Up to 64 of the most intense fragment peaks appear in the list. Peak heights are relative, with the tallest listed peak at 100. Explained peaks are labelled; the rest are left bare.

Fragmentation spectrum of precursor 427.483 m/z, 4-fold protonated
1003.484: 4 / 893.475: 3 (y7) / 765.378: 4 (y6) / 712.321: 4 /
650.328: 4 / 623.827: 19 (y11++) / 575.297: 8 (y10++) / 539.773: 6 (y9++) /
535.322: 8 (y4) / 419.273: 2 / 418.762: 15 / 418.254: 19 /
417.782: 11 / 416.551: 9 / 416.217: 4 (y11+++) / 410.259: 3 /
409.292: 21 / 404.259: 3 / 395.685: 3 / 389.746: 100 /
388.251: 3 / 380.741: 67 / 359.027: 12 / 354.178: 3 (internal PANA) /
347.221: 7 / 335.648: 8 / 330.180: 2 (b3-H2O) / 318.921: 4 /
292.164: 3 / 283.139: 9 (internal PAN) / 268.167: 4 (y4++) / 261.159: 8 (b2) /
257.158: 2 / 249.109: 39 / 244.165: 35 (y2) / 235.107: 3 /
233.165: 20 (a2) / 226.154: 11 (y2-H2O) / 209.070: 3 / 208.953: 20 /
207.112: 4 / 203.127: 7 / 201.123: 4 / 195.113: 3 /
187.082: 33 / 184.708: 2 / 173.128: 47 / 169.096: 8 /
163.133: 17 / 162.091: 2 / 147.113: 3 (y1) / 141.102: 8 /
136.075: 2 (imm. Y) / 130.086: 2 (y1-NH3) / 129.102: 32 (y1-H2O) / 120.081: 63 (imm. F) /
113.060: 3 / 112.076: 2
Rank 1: LFSLPANAKDDYKPK, 99%
Mods: none; Chemical formula: C79H123N19O23; Theoretical neutral mass: 1705.9039 Da; Share of listed intensity explained: 33%; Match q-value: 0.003; Measured neutral mass: 1705.903 Da

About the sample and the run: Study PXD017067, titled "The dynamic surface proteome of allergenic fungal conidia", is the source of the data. The digestion used trypsin. Mass spectrometer used: Q Exactive.